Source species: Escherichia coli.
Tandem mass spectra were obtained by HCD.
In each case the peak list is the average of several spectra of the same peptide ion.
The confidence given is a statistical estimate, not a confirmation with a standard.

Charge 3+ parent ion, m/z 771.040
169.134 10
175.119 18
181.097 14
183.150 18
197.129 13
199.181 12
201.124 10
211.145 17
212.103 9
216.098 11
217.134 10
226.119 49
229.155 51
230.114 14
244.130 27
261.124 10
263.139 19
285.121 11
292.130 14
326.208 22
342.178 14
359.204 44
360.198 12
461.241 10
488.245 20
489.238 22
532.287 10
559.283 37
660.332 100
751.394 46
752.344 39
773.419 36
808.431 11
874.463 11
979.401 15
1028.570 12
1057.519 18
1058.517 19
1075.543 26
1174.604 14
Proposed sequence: YQC[Carbamidomethyl]IAAICDVVSNTLTAEPSR
Confidence: 99%
Modifications: carbamidomethylation on C3 | Chemical formula: C97H159N27O34S2 | Calculated monoisotopic mass: 2310.0984 Da | Intensity explained: 44% | Bonds covered: 10 of 20 | Order not fixed by the main ion series: Y1-Q2, C3-V10, S12-N13, P19-S20
Fragment ions: {"y1+": 175.119, "internal NT": 216.098, "b2+": 292.130, "y3-NH3+": 342.178, "y3+": 359.204, "y4+": 488.245, "y5+": 559.283, "y6+": 660.332, "y7+": 773.419, "y8+": 874.463, "y10-H2O+": 1057.519, "y10-NH3+": 1058.517, "y10+": 1075.543, "y11+": 1174.604}